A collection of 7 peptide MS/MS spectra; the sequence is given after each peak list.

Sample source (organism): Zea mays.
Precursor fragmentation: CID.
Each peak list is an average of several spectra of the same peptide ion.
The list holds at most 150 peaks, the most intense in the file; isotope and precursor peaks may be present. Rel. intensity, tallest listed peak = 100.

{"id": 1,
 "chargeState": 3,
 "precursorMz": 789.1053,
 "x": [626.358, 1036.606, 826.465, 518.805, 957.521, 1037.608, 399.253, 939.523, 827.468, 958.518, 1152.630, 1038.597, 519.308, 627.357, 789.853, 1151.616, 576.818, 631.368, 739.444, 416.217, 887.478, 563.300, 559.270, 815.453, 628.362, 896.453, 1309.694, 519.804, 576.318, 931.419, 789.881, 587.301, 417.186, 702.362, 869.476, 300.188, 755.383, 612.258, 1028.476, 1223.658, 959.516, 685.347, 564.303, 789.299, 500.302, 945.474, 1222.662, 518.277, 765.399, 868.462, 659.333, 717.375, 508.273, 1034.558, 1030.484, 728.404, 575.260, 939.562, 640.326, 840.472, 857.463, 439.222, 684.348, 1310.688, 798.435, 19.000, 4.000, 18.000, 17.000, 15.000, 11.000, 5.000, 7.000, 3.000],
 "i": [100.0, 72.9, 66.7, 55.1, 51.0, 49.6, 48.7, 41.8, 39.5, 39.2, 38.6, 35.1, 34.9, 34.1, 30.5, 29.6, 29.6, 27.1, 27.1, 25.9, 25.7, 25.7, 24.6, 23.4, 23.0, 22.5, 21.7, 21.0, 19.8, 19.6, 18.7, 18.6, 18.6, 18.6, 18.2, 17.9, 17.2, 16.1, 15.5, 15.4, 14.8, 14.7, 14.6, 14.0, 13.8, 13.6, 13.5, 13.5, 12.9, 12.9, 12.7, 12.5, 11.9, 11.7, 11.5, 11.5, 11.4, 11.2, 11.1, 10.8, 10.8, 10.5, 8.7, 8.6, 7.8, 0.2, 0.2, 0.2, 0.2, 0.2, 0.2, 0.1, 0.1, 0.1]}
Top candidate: SIVVTSDLAAVSADPISLPLFIH
Confidence: 99%
Cleavages seen: 15 of 22 | Stretches of unproven order: S1-V3, S6-D7, P19-L20, F21-H23
Assigned peaks: y5 (626.36) | y9 (1036.61) | y7 (826.47) | y9²⁺ (518.81) | b10 (957.52) | y9 isotope (1037.61) | b4 (399.25) | b10-H2O (939.52) | y7 isotope (827.47) | b10 isotope (958.52) | y10 isotope (1152.63) | b11-H2O (1038.60) | y9²⁺ isotope (519.31) | y5 isotope (627.36) | y10 (1151.62) | y6 (739.44) | y3 (416.22) | b8 (815.45) | y5 2nd isotope (628.36) | y12 (1309.69) | y9²⁺ 2nd isotope (519.80) | y10²⁺ (576.32) | internal TSDL (417.19) | b7 (702.36) | b3 (300.19) | y11 isotope (1223.66) | b10 2nd isotope (959.52) | b5 (500.30) | y11 (1222.66) | b9-H2O (868.46) | y8 (939.56) | b7-H2O (684.35) | y12 isotope (1310.69)

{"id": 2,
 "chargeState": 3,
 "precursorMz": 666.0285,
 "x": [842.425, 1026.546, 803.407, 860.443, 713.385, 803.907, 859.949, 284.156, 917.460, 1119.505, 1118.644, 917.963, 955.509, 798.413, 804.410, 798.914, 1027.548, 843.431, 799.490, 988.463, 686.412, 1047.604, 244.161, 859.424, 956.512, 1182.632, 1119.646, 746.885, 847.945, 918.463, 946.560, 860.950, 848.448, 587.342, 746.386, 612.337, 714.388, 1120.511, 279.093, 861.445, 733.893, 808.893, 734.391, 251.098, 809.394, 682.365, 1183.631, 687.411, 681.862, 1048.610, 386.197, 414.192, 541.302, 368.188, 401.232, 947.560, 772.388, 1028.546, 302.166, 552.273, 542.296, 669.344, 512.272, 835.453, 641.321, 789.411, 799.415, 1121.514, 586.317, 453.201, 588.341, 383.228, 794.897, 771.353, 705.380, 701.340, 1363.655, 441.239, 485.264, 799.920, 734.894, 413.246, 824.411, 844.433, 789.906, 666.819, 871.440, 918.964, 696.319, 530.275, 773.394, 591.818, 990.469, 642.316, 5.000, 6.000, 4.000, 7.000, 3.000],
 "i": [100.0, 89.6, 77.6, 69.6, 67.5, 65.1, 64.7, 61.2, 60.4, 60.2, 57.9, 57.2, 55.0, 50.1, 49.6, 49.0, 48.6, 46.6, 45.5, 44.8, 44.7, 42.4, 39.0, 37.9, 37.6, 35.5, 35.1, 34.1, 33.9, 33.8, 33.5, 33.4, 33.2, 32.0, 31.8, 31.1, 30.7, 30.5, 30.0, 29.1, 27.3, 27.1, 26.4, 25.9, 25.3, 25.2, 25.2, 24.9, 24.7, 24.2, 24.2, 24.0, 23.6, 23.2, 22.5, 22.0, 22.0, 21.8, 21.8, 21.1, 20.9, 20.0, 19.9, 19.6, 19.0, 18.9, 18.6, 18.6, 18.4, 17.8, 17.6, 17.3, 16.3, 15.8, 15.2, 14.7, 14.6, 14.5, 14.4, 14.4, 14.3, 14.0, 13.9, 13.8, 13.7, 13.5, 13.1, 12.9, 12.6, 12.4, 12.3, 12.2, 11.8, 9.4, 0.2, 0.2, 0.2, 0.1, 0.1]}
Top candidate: STLVEGGGIGVAIETAASHVK
Confidence: 99%
Cleavages seen: 13 of 20 | Stretches of unproven order: S1-L3, A17-K21
Assigned peaks: y8 (842.43) | y10 (1026.55) | y7 (713.39) | b3-H2O (284.16) | y9 (955.51) | y17²⁺ (798.41) | y17²⁺ isotope (798.91) | y10 isotope (1027.55) | y8 isotope (843.43) | y9 isotope (956.51) | y12 (1182.63) | y18²⁺ (847.95) | y18²⁺ isotope (848.45) | y6 (612.34) | y7 isotope (714.39) | y16²⁺ (733.89) | y16²⁺ isotope (734.39) | y12 isotope (1183.63) | y5 (541.30) | b4 (401.23) | y10 2nd isotope (1028.55) | b3 (302.17) | y17-H2O²⁺ (789.41) | y17²⁺ 2nd isotope (799.42) | y15²⁺ (705.38) | b8 (701.34) | y17²⁺ 3rd isotope (799.92) | y16²⁺ 2nd isotope (734.89) | y8-H2O (824.41) | y8 2nd isotope (844.43) | y17-H2O²⁺ isotope (789.91) | b10 (871.44) | b5 (530.28) | y12²⁺ (591.82)

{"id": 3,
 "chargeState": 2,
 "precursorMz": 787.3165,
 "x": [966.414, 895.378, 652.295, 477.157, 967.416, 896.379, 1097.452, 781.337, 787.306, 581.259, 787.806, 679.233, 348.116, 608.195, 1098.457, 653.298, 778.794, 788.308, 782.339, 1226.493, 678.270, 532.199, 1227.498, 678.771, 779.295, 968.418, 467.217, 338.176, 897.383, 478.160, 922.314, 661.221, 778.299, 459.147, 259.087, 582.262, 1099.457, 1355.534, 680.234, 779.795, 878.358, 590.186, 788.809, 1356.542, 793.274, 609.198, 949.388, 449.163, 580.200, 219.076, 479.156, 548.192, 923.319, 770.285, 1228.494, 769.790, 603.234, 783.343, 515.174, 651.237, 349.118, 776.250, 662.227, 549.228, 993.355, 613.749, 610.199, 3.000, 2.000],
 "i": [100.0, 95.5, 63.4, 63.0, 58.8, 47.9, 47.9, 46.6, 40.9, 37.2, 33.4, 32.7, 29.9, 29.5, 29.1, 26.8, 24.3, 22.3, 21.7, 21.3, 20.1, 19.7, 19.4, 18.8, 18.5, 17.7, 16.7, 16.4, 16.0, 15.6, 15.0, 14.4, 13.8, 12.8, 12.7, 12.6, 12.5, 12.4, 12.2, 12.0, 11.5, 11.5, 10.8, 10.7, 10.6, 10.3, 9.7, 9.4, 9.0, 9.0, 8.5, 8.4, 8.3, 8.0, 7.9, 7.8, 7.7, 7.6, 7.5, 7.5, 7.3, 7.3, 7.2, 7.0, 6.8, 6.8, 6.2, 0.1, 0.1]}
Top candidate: SMEEMANEANEYR
Confidence: 99%
Cleavages seen: 10 of 12 | Stretches of unproven order: S1-M2, Y12-R13
Assigned peaks: y8 (966.41) | y7 (895.38) | y5 (652.30) | b4 (477.16) | y8 isotope (967.42) | y7 isotope (896.38) | y9 (1097.45) | y6 (781.34) | parent²⁺ (787.31) | y4 (581.26) | parent²⁺ isotope (787.81) | b6 (679.23) | b3 (348.12) | b5 (608.20) | y9 isotope (1098.46) | y5 isotope (653.30) | parent-NH3²⁺ (778.79) | parent²⁺ 2nd isotope (788.31) | y6 isotope (782.34) | y10 (1226.49) | y11²⁺ (678.27) | y10 isotope (1227.50) | y11²⁺ isotope (678.77) | parent-NH3²⁺ isotope (779.30) | y8 2nd isotope (968.42) | y3 (467.22) | y2 (338.18) | y7 2nd isotope (897.38) | b4 isotope (478.16) | b8 (922.31) | b6-H2O (661.22) | parent-H2O²⁺ (778.30) | b4-H2O (459.15) | internal EE (259.09) | y4 isotope (582.26) | y9 2nd isotope (1099.46) | y11 (1355.53) | b6 isotope (680.23) | parent-NH3²⁺ 2nd isotope (779.80) | y7-NH3 (878.36) | b5-H2O (590.19) | parent²⁺ 3rd isotope (788.81) | y11 isotope (1356.54) | b7 (793.27) | b5 isotope (609.20) | y8-NH3 (949.39) | a4 (449.16) | a5 (580.20) | b2 (219.08) | b4 2nd isotope (479.16) | b8 isotope (923.32) | y10 2nd isotope (1228.49) | y6 2nd isotope (783.34) | a6 (651.24) | b3 isotope (349.12) | b7-NH3 (776.25) | b6-H2O isotope (662.23) | y9²⁺ (549.23) | b9 (993.36) | y10²⁺ (613.75) | b5 2nd isotope (610.20)

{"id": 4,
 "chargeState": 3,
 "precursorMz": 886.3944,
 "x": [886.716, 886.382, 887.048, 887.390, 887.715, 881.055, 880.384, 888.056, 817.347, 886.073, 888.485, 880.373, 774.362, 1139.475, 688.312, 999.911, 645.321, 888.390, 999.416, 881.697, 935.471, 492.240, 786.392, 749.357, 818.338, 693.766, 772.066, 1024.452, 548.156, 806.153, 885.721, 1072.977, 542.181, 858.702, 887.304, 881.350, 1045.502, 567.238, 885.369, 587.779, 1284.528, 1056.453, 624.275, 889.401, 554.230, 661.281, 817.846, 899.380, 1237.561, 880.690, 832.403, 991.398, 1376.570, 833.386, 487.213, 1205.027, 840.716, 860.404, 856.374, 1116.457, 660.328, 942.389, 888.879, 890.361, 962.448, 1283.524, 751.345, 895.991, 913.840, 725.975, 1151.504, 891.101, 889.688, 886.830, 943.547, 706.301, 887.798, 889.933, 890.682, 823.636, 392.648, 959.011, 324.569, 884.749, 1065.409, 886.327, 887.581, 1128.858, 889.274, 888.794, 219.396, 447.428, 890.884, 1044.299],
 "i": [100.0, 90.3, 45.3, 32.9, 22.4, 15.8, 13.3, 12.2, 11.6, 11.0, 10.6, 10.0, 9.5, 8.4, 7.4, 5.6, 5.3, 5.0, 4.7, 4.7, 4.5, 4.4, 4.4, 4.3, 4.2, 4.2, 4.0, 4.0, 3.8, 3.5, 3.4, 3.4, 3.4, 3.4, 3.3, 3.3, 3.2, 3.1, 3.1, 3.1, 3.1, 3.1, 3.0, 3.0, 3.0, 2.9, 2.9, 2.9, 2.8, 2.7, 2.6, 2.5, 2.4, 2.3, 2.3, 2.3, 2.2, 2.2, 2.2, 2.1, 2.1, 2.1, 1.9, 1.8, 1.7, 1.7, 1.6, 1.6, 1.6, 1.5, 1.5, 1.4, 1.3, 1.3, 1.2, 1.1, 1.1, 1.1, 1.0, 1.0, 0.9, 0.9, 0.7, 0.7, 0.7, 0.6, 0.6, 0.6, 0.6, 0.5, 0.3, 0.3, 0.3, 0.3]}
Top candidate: SYYTHVMHNLQGSDYSNPATSER
Confidence: 90%
Cleavages seen: 9 of 22 | Stretches of unproven order: S1-V6, M7-N9, G12-S13, Y15-S16, P18-A19, T20-R23
Assigned peaks: parent³⁺ isotope (886.72) | parent³⁺ (886.38) | parent³⁺ 2nd isotope (887.05) | parent³⁺ 3rd isotope (887.39) | parent-H2O³⁺ (880.38) | b14²⁺ (817.35) | y7 (774.36) | y10 (1139.48) | b17²⁺ isotope (999.91) | b17²⁺ (999.42) | y4 (492.24) | b14²⁺ 2nd isotope (818.34) | y9 (1024.45) | b9²⁺ (567.24) | b14²⁺ isotope (817.85) | parent-NH3³⁺ (880.69) | b9-NH3 (1116.46) | y6 (660.33) | b16²⁺ (942.39) | b15-NH3²⁺ (890.36) | y12 (1283.52) | b6 (751.35) | y13²⁺ (706.30)

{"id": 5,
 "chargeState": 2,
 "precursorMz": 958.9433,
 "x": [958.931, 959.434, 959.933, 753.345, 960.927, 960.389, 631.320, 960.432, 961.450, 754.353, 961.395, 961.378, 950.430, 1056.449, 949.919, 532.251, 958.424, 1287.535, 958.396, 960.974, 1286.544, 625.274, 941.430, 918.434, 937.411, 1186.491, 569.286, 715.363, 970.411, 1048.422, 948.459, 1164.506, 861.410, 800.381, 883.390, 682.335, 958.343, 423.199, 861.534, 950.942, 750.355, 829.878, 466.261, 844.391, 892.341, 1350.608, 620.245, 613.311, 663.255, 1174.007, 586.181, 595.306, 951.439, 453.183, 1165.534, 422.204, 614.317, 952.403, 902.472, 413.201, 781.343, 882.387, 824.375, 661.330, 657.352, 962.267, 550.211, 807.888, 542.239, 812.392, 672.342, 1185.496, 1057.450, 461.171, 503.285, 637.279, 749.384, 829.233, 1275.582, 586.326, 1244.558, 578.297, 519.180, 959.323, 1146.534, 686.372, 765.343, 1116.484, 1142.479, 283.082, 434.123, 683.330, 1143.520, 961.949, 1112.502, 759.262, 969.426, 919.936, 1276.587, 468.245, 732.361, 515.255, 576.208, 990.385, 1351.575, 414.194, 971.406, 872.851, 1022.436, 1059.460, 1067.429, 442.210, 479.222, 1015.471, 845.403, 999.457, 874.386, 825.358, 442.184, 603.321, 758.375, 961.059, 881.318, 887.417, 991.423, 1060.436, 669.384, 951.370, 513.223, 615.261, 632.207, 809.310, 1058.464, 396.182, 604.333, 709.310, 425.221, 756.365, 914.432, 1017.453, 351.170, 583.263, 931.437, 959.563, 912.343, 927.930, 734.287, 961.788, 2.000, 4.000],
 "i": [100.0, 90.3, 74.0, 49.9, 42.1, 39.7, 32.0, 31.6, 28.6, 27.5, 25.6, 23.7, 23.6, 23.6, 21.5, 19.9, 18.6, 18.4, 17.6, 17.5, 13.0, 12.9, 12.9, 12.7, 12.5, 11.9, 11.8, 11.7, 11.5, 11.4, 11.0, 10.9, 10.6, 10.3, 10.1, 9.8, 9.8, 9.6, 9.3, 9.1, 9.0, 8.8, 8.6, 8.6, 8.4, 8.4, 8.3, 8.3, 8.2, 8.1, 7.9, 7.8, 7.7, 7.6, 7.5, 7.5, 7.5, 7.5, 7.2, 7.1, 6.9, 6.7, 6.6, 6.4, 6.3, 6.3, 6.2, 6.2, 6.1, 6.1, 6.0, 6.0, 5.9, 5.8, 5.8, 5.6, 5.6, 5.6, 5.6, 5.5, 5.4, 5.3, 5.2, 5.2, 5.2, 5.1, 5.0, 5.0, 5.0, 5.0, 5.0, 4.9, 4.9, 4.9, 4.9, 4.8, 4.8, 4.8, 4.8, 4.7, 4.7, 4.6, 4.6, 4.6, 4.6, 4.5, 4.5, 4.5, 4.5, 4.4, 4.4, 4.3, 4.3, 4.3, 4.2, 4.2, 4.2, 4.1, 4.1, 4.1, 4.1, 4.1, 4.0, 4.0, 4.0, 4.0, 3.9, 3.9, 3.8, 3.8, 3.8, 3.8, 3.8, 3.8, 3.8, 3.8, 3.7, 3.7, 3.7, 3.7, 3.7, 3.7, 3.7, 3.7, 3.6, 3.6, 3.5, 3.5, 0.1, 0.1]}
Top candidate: TESLTVTESSEPSFAGM[+15.9949]K
Confidence: 99%
Cleavages seen: 11 of 17 | Stretches of unproven order: T1-S3, L4-T5, P12-S13, G16-K18
Assigned peaks: parent²⁺ (958.93) | parent²⁺ isotope (959.43) | parent²⁺ 2nd isotope (959.93) | y7 (753.35) | b6 (631.32) | parent²⁺ 3rd isotope (960.43) | y7 isotope (754.35) | parent-H2O²⁺ isotope (950.43) | y10 (1056.45) | parent-H2O²⁺ (949.92) | b5 (532.25) | y12 isotope (1287.54) | y12 (1286.54) | y5 (569.29) | b9 (948.46) | b11 (1164.51) | b8 (861.41) | y15²⁺ (800.38) | parent-H2O²⁺ 2nd isotope (950.94) | b6-H2O (613.31) | parent-H2O²⁺ 3rd isotope (951.44) | y4 (422.20) | y9-NH3 (952.40) | b4-H2O (413.20) | y8 (882.39) | y11 (1185.50) | y10 isotope (1057.45) | b11-H2O (1146.53) | y9 (969.43) | b7 (732.36) | y10 3rd isotope (1059.46) | a6 (603.32) | y10 2nd isotope (1058.46) | b10-H2O (1017.45) | y3 (351.17)

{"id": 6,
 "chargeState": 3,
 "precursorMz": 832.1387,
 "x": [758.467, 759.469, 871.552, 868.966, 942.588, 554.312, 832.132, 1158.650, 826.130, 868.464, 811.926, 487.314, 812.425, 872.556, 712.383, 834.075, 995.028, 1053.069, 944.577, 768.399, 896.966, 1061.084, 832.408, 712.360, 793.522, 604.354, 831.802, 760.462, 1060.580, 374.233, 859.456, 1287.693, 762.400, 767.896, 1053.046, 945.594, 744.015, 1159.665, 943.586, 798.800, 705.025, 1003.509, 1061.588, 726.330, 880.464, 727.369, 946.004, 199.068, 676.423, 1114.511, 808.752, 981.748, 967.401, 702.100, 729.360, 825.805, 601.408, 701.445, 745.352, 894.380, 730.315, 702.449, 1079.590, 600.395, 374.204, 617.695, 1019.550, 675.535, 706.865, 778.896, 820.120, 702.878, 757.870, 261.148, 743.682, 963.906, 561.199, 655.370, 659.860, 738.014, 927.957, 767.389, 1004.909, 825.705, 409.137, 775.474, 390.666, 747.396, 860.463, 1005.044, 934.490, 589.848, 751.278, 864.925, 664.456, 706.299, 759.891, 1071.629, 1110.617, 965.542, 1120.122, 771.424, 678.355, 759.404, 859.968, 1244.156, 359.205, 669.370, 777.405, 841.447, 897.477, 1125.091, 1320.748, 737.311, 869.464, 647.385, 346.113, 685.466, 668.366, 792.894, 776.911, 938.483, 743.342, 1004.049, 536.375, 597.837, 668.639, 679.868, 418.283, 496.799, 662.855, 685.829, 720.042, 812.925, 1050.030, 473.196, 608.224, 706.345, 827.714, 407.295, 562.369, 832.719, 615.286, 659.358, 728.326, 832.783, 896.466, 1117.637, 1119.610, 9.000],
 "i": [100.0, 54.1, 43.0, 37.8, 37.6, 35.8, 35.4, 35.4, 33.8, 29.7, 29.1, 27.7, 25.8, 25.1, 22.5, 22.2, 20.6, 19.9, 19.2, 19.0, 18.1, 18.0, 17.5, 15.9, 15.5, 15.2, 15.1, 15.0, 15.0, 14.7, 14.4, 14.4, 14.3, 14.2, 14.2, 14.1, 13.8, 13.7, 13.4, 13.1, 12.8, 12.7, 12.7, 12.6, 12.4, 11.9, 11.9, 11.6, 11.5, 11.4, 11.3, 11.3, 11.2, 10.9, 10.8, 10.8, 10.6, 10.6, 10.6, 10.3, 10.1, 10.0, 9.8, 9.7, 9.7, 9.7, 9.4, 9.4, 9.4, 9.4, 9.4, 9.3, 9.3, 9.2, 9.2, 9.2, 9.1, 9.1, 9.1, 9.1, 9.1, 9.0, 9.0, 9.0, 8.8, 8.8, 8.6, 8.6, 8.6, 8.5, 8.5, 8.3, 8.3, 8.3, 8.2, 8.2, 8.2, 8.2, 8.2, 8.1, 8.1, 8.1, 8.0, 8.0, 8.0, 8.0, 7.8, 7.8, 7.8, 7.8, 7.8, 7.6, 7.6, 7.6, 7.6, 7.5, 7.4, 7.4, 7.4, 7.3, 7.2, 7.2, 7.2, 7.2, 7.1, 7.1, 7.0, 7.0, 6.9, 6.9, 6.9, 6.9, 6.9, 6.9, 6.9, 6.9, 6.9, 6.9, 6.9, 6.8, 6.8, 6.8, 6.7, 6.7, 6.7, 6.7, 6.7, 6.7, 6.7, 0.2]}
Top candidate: Q[+0.9840]KPLLIVAEDVESEALGTLIINK
Confidence: 99%
Cleavages seen: 12 of 22 | Stretches of unproven order: Q1-V7, A8-V11, N22-K23
Assigned peaks: y7 (758.47) | y7 isotope (759.47) | y8 (871.55) | b16²⁺ (868.97) | y9 (942.59) | parent³⁺ (832.13) | y11 (1158.65) | parent-H2O³⁺ (826.13) | y4 (487.31) | y8 isotope (872.56) | b13²⁺ (712.38) | b14-NH3²⁺ (768.40) | b7 (793.52) | b11²⁺ (604.35) | y7 2nd isotope (760.46) | y3 (374.23) | y12 (1287.69) | b14-H2O²⁺ (767.90) | y11 isotope (1159.67) | y9 isotope (943.59) | b6-H2O (676.42) | y6 (701.45) | y5 (600.40) | y2 (261.15) | b12-H2O²⁺ (659.86) | b7-H2O (775.47) | y19-H2O²⁺ (1005.04) | y10 (1071.63) | y21-NH3²⁺ (1110.62) | b14²⁺ isotope (777.41) | b16²⁺ isotope (869.46) | b14²⁺ (776.91) | internal PLLIV (536.38) | b21²⁺ (1117.64)

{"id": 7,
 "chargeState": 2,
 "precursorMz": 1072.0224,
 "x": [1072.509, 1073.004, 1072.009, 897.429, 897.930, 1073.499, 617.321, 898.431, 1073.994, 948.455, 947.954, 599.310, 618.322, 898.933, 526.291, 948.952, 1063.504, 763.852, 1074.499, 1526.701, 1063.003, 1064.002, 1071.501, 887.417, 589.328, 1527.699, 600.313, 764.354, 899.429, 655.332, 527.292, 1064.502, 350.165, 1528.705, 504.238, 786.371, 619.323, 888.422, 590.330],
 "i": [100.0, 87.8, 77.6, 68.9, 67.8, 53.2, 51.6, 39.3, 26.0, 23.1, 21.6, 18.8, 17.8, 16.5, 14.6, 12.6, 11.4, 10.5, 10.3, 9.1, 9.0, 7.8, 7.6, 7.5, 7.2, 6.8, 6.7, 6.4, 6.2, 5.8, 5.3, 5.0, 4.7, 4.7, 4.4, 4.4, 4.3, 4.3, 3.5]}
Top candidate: TFTPGLPDAQDITMEPQGPK
Confidence: 90%
Cleavages seen: 8 of 19 | Stretches of unproven order: T1-F2, P4-G5, P7-I12, P16-K20
Assigned peaks: parent²⁺ isotope (1072.51) | parent²⁺ 2nd isotope (1073.00) | parent²⁺ (1072.01) | y17²⁺ (897.43) | y17²⁺ isotope (897.93) | parent²⁺ 3rd isotope (1073.50) | b6 (617.32) | y17²⁺ 2nd isotope (898.43) | y18²⁺ isotope (948.46) | y18²⁺ (947.95) | b6-H2O (599.31) | b6 isotope (618.32) | y17²⁺ 3rd isotope (898.93) | y5 (526.29) | y18²⁺ 2nd isotope (948.95) | parent-H2O²⁺ isotope (1063.50) | y14²⁺ (763.85) | y14 (1526.70) | parent-H2O²⁺ (1063.00) | parent-H2O²⁺ 2nd isotope (1064.00) | y8 (887.42) | a6 (589.33) | y14 isotope (1527.70) | b6-H2O isotope (600.31) | y14²⁺ isotope (764.35) | y6 (655.33) | y5 isotope (527.29) | parent-H2O²⁺ 3rd isotope (1064.50) | b3 (350.17) | y14 2nd isotope (1528.71) | b5 (504.24) | y7 (786.37) | b6 2nd isotope (619.32) | y8 isotope (888.42) | a6 isotope (590.33)